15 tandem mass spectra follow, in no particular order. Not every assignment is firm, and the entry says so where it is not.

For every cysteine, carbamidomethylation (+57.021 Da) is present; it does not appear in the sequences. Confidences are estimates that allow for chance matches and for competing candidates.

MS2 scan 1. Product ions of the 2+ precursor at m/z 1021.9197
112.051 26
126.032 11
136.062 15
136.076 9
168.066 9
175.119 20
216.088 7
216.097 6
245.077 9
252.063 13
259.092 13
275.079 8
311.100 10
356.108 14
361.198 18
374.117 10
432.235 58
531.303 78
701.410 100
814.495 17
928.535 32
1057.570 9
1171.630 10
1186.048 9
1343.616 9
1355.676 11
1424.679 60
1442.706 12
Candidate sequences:
1. EDEESS[Phospho]DNENIGIVAWR - 85%
2. EDEES[Phospho]SDNENIGIVAWR - 15%
The fragments leave the site open.
Stretches of unproven order: E1-D2, E4-D7, G12-I13
Ions assigned (top candidate): y_6 at 701.41; y_4 at 531.30; y_3 at 432.24; y_8 at 928.54; y_1 at 175.12; y_2 at 361.20; y_7 at 814.50; b_3-H2O at 356.11; int(EE) at 259.09; y_13-H3PO4 at 1442.71; y_12-H3PO4 at 1355.68; b_3 at 374.12; y_10 at 1171.63; b_2 at 245.08; y_9 at 1057.57

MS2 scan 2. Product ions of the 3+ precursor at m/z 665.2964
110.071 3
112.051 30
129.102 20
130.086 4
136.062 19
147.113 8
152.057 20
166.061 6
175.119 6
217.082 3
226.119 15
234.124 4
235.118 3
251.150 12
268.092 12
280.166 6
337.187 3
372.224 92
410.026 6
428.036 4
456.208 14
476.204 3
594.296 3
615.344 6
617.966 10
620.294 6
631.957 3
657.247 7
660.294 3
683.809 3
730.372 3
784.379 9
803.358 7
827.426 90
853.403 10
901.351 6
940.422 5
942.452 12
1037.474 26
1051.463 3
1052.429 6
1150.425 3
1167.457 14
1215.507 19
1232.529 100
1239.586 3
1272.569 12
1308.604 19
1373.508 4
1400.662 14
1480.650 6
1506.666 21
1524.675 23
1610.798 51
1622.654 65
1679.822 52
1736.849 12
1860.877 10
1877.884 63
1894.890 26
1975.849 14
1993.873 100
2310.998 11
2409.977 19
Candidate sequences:
1. DTS[Phospho]PLKSGADDPDKDPQK - 95%
Stretches of unproven order: D1-T2, P4-L5, S7-D10, K14-D15, P16-Q17
Ions assigned: parent at 1993.87; y_3 at 372.22; y_7 at 827.43; b_15 at 1622.65; y_16-H3PO4 at 1679.82; y_15 at 1610.80; b_15-H3PO4 at 1524.68; y_1-H2O at 129.10; int(DPDK) at 456.21; b_11 at 1167.46; y_13 at 1400.66; y_12 at 1272.57; y_8 at 942.45; y_1 at 147.11; y_5 at 615.34; b_10 at 1052.43; y_1-NH3 at 130.09; b_2 at 217.08; y_6 at 730.37; b_11-NH3 at 1150.43

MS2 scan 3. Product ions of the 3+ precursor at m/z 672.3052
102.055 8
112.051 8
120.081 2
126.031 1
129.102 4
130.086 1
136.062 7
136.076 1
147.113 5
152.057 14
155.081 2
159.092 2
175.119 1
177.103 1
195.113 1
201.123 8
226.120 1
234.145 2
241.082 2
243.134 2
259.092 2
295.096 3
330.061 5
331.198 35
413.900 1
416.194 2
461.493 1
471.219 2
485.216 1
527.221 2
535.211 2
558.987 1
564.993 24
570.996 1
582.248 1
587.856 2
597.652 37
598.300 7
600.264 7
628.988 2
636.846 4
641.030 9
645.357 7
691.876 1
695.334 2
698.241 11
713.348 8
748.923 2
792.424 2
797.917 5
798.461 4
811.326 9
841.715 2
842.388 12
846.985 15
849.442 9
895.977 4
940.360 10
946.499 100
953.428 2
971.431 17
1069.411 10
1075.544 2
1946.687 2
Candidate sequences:
1. KS[Phospho]DGTELEEPGFNSIPSK - 70%
2. KSDGT[Phospho]ELEEPGFNSIPSK - 25%
The fragments leave the site open.
Ions assigned (top candidate): y_9 at 946.50; y_3 at 331.20; b_9-H3PO4 at 971.43; b_8-H3PO4 at 842.39; b_6 at 698.24; b_9 at 1069.41; b_8 at 940.36; y_8 at 849.44; b_7 at 811.33; immonium E at 102.06; b_7-H3PO4 at 713.35; int(SI) at 201.12; b_6-H3PO4 at 600.26; y_6 at 645.36; y_1 at 147.11; y_1-H2O at 129.10; int(EE-H2O) at 241.08; int(EL) at 243.13; int(EE) at 259.09; y_10 at 1075.54; y_2 at 234.15; immonium F at 120.08; int(PG) at 155.08; int(PGFN) at 416.19; y_7 at 792.42; b_9++ at 535.21; b_5-H3PO4 at 471.22; y_1-NH3 at 130.09

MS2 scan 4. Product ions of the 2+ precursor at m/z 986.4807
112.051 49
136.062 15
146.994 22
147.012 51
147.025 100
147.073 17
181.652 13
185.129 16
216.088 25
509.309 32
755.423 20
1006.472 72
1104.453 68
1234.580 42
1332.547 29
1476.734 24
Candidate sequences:
1. IATLGALDLGGAS[Phospho]TQNAYR - 40%
2. IATLGALDLGGAST[Phospho]QNAYR - 20%
3. something unlisted - 40%
The fragments leave the site open.
Ions assigned (top candidate): y_10-H3PO4 at 1006.47; y_10 at 1104.45; y_12-H3PO4 at 1234.58; b_6-H2O at 509.31; y_12 at 1332.55; b_8 at 755.42; b_2 at 185.13

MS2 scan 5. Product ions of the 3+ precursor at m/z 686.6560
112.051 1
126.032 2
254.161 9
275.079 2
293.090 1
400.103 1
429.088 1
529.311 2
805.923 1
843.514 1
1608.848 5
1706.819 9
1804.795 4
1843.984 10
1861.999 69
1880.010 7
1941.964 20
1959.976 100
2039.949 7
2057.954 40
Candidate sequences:
1. RPGLS[Phospho]REGS[Phospho]DVSKPSVAR - 50%
2. RPGLSREGS[Phospho]DVS[Phospho]KPSVAR - 5%
3. something unlisted - 45%
The fragments leave the site open.
Ions assigned (top candidate): parent at 2057.95; y_16-H3PO4 at 1706.82; b_2 at 254.16; y_16 at 1804.80; y_5 at 529.31; y_8 at 843.51

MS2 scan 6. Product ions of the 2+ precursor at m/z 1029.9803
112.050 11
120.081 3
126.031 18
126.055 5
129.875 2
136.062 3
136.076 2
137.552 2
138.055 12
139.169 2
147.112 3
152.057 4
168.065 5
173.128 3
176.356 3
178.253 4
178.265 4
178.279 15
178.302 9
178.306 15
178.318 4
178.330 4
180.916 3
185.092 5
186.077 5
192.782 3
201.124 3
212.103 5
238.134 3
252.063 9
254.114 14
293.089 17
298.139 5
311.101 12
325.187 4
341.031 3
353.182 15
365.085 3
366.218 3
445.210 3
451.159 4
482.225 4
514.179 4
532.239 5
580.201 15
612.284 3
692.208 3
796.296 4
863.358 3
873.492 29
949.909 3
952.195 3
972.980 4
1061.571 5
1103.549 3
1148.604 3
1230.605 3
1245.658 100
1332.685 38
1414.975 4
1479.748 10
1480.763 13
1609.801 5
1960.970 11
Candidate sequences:
1. SPS[Phospho]VEFSPSSTPQVQFVR - 80%
2. S[Phospho]PSVEFSPSSTPQVQFVR - 15%
The fragments leave the site open.
Ions assigned (top candidate): y_11 at 1245.66; y_12 at 1332.69; y_7 at 873.49; b_5 at 580.20; b_4-H3PO4 at 353.18; b_3-H3PO4 at 254.11; y_13 M+1 at 1480.76; y_13 at 1479.75; y_9 at 1061.57; b_2 at 185.09; int(PQV) at 325.19; b_5-H3PO4 at 482.23; b_4 at 451.16; b_7-H2O at 796.30; immonium F at 120.08; y_10 at 1148.60

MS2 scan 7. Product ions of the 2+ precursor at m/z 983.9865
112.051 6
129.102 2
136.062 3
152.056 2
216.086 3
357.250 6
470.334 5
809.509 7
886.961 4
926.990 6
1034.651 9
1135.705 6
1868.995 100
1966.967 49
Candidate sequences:
1. S[Phospho]WSNNYTPKPIELPIK - 55%
2. SWS[Phospho]NNYTPKPIELPIK - 25%
3. SWSNNY[Phospho]TPKPIELPIK - 5%
The fragments leave the site open.
Ions assigned (top candidate): parent at 1966.97; y_9 at 1034.65; y_7 at 809.51; y_3 at 357.25; y_10 at 1135.71; y_4 at 470.33; y_1-H2O at 129.10

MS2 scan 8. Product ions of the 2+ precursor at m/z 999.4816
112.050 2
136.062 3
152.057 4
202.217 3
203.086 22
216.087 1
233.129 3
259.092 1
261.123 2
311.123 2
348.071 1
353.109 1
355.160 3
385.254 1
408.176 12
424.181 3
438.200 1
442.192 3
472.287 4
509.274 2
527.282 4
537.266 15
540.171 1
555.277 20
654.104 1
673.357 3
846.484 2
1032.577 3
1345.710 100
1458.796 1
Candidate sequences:
1. VS[Phospho]ADSIPESSVFNISPLR - 70%
2. VSADS[Phospho]IPESSVFNISPLR - 20%
The fragments leave the site open.
Ions assigned (top candidate): y_12 at 1345.71; b_6-H3PO4 at 555.28; y_4 at 472.29; b_4-H3PO4 at 355.16; y_12++ at 673.36; b_5-H3PO4 at 442.19; y_9 at 1032.58; y_7 at 846.48; y_3 at 385.25; y_13 at 1458.80; b_5 at 540.17

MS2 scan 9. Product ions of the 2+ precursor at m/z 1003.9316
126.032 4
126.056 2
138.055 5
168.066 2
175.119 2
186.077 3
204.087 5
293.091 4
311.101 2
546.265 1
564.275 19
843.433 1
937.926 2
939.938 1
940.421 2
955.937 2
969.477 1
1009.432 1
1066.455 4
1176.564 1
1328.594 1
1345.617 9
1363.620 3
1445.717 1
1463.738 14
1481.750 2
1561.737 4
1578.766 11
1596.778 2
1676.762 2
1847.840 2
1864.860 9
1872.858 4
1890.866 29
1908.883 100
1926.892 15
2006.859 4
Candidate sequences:
1. TNDDKLRGS[Phospho]FNDGSGSTR - 90%
Stretches of unproven order: T1-D3, K5-R7, G8-S9, F10-N11, G13-T17
Ions assigned: y_6 at 564.28; y_14-H3PO4 at 1463.74; y_15-H3PO4 at 1578.77; b_12-H3PO4 at 1345.62; parent at 2006.86; y_14 at 1561.74; y_11-H3PO4 at 1066.46; y_9 at 940.42; y_15 at 1676.76; y_1 at 175.12; b_7 at 843.43; y_6-H2O at 546.27; b_9-H3PO4 at 969.48; b_11 at 1328.59; y_10-H3PO4 at 1009.43

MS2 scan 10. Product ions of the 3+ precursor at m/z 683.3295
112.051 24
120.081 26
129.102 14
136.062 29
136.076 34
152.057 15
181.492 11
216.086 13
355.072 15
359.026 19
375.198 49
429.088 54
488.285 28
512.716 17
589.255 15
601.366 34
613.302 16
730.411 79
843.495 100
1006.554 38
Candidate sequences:
1. FGKS[Phospho]PTENTYLELIGGNK - 80%
2. FGKSPT[Phospho]ENTYLELIGGNK - 10%
The fragments leave the site open.
Ions assigned (top candidate): y_8 at 843.50; y_7 at 730.41; y_4 at 375.20; y_9 at 1006.55; immonium Y at 136.08; y_6 at 601.37; y_5 at 488.29; immonium F at 120.08; b_9-H2O++ at 512.72; y_1-H2O at 129.10

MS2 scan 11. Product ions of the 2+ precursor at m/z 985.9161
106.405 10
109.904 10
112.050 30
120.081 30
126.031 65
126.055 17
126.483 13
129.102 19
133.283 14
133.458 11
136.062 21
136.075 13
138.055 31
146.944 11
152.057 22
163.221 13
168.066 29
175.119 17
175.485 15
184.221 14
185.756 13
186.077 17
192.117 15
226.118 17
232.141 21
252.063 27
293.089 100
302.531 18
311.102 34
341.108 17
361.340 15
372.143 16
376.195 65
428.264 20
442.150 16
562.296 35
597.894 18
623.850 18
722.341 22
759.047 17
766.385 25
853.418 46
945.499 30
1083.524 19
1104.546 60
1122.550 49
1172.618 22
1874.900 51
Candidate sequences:
1. ATAGSS[Phospho]PVSS[Phospho]LSGFSVGSGR - 35%
2. ATAGSS[Phospho]PVS[Phospho]SLSGFSVGSGR - 20%
3. ATAGS[Phospho]SPVSS[Phospho]LSGFSVGSGR - 15%
4. ATAGS[Phospho]SPVS[Phospho]SLSGFSVGSGR - 10%
5. something unlisted - 20%
The fragments leave the site open.
Ions assigned (top candidate): y_4 at 376.20; y_12-H3PO4 at 1122.55; y_9 at 853.42; y_6 at 562.30; immonium F at 120.08; y_8 at 766.39; y_2 at 232.14; b_3-H2O at 226.12; y_1 at 175.12

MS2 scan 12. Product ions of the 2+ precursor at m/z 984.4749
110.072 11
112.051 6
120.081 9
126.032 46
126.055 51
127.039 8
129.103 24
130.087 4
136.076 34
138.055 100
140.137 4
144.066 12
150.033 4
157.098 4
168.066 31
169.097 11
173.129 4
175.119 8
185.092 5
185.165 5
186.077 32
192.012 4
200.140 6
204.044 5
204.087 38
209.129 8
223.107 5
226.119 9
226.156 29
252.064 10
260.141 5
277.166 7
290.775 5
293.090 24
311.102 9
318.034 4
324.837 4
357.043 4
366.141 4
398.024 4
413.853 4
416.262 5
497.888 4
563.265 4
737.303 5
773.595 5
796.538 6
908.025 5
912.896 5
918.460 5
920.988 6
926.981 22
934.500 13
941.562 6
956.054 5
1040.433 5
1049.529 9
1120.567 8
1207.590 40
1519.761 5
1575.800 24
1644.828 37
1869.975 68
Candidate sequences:
1. KPS[Phospho]GPTISADEFLELQR - 90%
2. KPSGPT[Phospho]ISADEFLELQR - 5%
The fragments leave the site open.
Stretches of unproven order: K1-P2, G4-I7, E11-E14, L15-Q16
Ions assigned (top candidate): y_10 at 1207.59; y_15-H3PO4 at 1644.83; b_2 at 226.16; y_14 at 1575.80; y_7 at 934.50; immonium F at 120.08; y_8 at 1049.53; y_9 at 1120.57; b_2-NH3 at 209.13; y_1 at 175.12; y_3 at 416.26

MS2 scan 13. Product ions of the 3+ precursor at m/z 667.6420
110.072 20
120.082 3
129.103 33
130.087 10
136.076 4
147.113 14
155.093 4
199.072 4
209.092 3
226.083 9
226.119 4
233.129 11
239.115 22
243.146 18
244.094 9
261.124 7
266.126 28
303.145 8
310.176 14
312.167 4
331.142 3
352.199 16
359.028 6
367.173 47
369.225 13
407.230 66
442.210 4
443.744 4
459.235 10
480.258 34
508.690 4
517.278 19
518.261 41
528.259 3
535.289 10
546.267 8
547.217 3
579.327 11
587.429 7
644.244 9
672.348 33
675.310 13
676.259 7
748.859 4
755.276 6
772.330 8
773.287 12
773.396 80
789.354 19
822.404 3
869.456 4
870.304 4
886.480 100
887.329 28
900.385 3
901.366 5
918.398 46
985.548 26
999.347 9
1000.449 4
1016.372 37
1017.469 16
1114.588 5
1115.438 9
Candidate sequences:
1. KNS[Phospho]FSENEVITHQPYK - 85%
2. KNSFS[Phospho]ENEVITHQPYK - 15%
The fragments leave the site open.
Stretches of unproven order: K1-N2, S3-S5
Ions assigned (top candidate): y_7 at 886.48; y_6 at 773.40; y_3 at 407.23; int(THQ) at 367.17; b_8-H3PO4 at 918.40; y_4-NH3 at 518.26; b_8 at 1016.37; int(ITHQ) at 480.26; y_1-H2O at 129.10; y_5 at 672.35; int(HQ) at 266.13; b_7 at 887.33; y_8 at 985.55; int(TH) at 239.12; immonium H at 110.07; y_4-H2O at 517.28; b_7-H3PO4 at 789.35; b_2 at 243.15; int(ITH) at 352.20; b_9-H3PO4 at 1017.47; y_2 at 310.18; y_1 at 147.11; b_6-H3PO4 at 675.31; b_6 at 773.29; int(PY-CO) at 233.13; y_4 at 535.29; b_4-H3PO4 at 459.24; y_1-NH3 at 130.09; int(EN-H2O) at 226.08; b_5 at 644.24; int(EN) at 244.09; b_9 at 1115.44; b_8-NH3 at 999.35; b_5-H3PO4 at 546.27; int(PY) at 261.12; b_6-H2O at 755.28; y_9 at 1114.59; b_2-NH3 at 226.12; immonium Y at 136.08; b_8++ at 508.69; b_7-NH3 at 870.30; y_7++ at 443.74; b_3-H3PO4 at 312.17; b_13-H3PO4++ at 748.86; y_7-NH3 at 869.46; immonium F at 120.08

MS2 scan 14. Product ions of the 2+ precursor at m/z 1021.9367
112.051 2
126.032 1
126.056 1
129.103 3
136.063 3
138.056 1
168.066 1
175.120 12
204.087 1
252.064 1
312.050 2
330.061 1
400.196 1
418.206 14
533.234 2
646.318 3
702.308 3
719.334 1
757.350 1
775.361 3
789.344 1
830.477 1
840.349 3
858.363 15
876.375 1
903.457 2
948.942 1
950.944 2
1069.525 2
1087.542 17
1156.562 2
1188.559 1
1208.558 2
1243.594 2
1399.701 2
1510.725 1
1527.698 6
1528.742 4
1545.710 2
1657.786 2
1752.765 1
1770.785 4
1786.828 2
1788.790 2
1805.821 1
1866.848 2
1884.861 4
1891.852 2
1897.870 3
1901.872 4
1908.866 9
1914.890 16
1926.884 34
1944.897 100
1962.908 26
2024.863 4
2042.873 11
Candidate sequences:
1. GTEEERSS[Phospho]PSKEIDQDR - 90%
2. GTEEERSSPS[Phospho]KEIDQDR - 5%
The fragments leave the site open.
Stretches of unproven order: G1-R6, P9-S10, Q15-D16
Ions assigned (top candidate): y_9 at 1087.54; b_8-H3PO4 at 858.36; y_3 at 418.21; y_1 at 175.12; parent at 2042.87; b_14-H3PO4 at 1527.70; b_16-H3PO4 at 1770.79; y_13-H3PO4 at 1528.74; y_5 at 646.32; y_6 at 775.36; b_6 at 702.31; y_9-H2O at 1069.53; y_12-H3PO4 at 1399.70; y_14-H3PO4 at 1657.79; y_15-H3PO4 at 1786.83; y_11-H3PO4 at 1243.59; y_10-H3PO4 at 1156.56; y_7 at 903.46; y_4 at 533.23; y_3-H2O at 400.20; y_6-H2O at 757.35; b_7 at 789.34

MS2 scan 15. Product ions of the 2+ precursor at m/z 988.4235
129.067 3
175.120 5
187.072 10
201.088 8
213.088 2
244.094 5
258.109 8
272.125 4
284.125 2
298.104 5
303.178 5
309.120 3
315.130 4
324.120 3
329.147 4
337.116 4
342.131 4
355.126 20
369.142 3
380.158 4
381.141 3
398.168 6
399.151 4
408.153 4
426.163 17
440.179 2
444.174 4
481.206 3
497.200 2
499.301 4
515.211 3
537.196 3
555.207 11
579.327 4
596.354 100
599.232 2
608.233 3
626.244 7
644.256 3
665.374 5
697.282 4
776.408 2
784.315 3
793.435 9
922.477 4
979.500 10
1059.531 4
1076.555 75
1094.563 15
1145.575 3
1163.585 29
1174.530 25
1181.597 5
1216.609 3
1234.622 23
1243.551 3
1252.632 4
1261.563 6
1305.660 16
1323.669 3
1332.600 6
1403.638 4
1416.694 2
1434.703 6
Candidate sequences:
1. EGEGAEAASPGEQS[Phospho]PPVQR - 99%
Stretches of unproven order: E1-G2, E3-A5, P10-S14, P16-V17
Ions assigned: y_5 at 596.35; y_10-H3PO4 at 1076.56; y_11-H3PO4 at 1163.59; y_10 at 1174.53; y_12-H3PO4 at 1234.62; b_4-H2O at 355.13; b_5-H2O at 426.16; y_13-H3PO4 at 1305.66; b_6-H2O at 555.21; b_2 at 187.07; y_9-H3PO4 at 979.50; y_7-H3PO4 at 793.44; int(AE) at 201.09; int(EQ) at 258.11; b_7-H2O at 626.24; y_14-H3PO4 at 1434.70; y_12 at 1332.60; y_11 at 1261.56; y_1 at 175.12; y_2 at 303.18; int(GEG) at 244.09; y_6-H3PO4 at 665.37; b_3-H2O at 298.10; y_5-NH3 at 579.33; y_13 at 1403.64; b_5 at 444.17; int(GAEA) at 329.15; int(AEA) at 272.13; y_8-H3PO4 at 922.48; b_8-H2O at 697.28; y_4 at 499.30; int(GEQ) at 315.13; int(GA) at 129.07; y_11-H2O at 1243.55; b_7 at 644.26; b_9-H2O at 784.32; int(PGE) at 284.13

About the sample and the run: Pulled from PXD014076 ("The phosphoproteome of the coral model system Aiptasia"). Derived from Exaiptasia diaphana. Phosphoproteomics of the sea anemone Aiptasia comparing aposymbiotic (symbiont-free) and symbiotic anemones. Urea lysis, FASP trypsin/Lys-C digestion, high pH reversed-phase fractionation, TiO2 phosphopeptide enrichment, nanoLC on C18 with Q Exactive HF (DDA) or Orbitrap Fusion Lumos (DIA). Proteolysis was carried out with trypsin. Processing: isotope clusters collapsed and converted to charge 1; other peaks left as measured.